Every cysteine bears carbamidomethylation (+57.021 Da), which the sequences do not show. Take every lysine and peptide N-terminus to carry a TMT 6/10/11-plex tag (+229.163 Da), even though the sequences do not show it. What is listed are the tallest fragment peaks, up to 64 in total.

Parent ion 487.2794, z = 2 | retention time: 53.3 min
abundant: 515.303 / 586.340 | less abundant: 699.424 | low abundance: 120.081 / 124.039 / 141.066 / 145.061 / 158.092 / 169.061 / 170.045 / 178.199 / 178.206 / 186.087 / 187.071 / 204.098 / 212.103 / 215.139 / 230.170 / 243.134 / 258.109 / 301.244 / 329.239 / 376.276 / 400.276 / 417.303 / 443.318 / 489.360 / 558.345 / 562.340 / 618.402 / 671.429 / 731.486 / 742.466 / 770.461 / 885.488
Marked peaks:
ion	m/z
y2-H2O	186.087
y2-NH3	187.071
y2	204.098
intact tag	230.170
y3-NH3	258.109
a1	301.244
b1	329.239
b2	400.276
b3	515.303
a4	558.345
b4	586.340
a5	671.429
b5	699.424
a6	742.466
b6	770.461
Interpretation: VADALANA (confident, 99%)
Elemental formula: C39[13C]4H73N10[15N]O14
Theoretical neutral mass: 972.5443 Da
Precursor error: -0.1 ppm
Share of listed intensity explained: 83%
Bond coverage: 6 of 7
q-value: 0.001
Stretches of unproven order: N7-A8

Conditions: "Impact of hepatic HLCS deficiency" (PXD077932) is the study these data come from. Species sampled: Mus musculus. Enzyme used for proteolysis: trypsin. Data were collected with HCD fragmentation on Orbitrap Fusion Lumos.